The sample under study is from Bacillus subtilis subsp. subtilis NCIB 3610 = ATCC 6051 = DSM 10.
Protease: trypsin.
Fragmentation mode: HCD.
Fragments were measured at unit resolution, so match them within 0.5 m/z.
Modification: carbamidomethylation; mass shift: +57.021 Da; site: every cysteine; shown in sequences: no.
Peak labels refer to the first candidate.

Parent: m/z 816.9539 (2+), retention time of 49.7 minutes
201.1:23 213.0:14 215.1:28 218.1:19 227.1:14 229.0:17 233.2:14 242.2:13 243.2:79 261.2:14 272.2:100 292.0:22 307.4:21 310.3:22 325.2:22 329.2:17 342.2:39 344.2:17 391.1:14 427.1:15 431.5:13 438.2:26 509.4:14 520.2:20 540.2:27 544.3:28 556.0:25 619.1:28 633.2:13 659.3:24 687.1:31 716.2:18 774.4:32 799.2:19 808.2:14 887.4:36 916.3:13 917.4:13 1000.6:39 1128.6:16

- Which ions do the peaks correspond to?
  215.1 a2
243.2 b2
342.2 b3
431.5 y3
544.3 y4
633.2 b5
659.3 y5
687.1 y11-H2O^2+
774.4 y6
808.2 precursor-H2O^2+
887.4 y7
1000.6 y8
1128.6 y9

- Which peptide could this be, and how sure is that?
  #1 IEVYQLIDDIQKR [0.99]

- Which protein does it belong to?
  Polyketide synthase PksN (pksN, O31782), residues 2244 to 2256.

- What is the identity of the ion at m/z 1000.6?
  m/z 1000.6 is y8: the last 8 residues (LIDDIQKR), charge 1+.

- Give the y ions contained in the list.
  y3, y4, y5, y6, y7, y8 and y9.

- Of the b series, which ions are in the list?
  b2, b3 and b5.